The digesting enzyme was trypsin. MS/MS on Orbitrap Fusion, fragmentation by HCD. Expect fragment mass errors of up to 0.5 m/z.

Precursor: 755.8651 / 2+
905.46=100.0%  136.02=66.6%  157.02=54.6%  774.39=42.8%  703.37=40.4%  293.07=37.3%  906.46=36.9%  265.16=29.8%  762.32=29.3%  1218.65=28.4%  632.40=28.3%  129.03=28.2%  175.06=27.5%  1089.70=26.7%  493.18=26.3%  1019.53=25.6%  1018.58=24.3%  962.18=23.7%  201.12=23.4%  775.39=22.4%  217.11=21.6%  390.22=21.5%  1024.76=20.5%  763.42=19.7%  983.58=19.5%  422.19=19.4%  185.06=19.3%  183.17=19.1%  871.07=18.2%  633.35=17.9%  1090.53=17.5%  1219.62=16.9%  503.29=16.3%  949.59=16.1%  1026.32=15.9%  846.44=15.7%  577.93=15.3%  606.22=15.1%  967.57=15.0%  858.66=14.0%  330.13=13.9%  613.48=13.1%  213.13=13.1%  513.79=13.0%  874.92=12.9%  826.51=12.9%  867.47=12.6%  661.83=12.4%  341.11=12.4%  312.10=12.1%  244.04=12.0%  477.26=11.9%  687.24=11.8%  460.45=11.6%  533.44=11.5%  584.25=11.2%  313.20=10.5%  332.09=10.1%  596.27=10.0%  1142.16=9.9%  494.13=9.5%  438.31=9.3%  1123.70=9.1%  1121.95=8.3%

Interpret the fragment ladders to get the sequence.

The neutral mass is 1509.716 Da for the 2+ precursor at m/z 755.8651.

y ladder from the C-terminus, baseline water + proton = 19.018:
y1 175.06: +156.04 = R
y3 390.22: +215.16 = perhaps K/Q + S, or N + T (order unknown)
y4 503.29: +113.07 = L/I
y5 632.40: +129.11 = E
y6 703.37: +70.97 = A
y7 774.39: +71.02 = A
y8 905.46: +131.07 = M
y9 1018.58: +113.12 = L/I
y10 1089.70: +71.12 = A
y11 1218.65: +128.95 = E
Between the last y ion and the whole peptide (MH+): 292.07 = perhaps E + Y (order unknown)

b fragments, read from the N-terminus, starting with one proton (1.007):
b2 293.07: +292.06 = perhaps E + Y (order unknown)
b3 422.19: +129.12 = E
b4 493.18: +70.99 = A
b5 606.22: +113.04 = L/I

What the steps support is [292.06 Da]EALMAAEL[215.16 Da]R; they leave the rest open. Each L may be isoleucine.

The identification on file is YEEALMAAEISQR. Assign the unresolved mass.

292.06 = YE (calculated 292.106)
215.16 = SQ (calculated 215.091)
Calculated mass 1509.713 Da; observed 1509.716 Da.

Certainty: 0.99
Explained peaks: y1-H2O 157.02 | y1 175.06 | a2 265.16 | b2 293.07 | y3 390.22 | b3 422.19 | b4 493.18 | b4 isotope 494.13 | y4 503.29 | b5 606.22 | y5 632.40 | y6 703.37 | y7 774.39 | y7 isotope 775.39 | y8 905.46 | y8 isotope 906.46 | y9 1018.58 | y10 1089.70 | y10 isotope 1090.53 | y11 1218.65 | y11 isotope 1219.62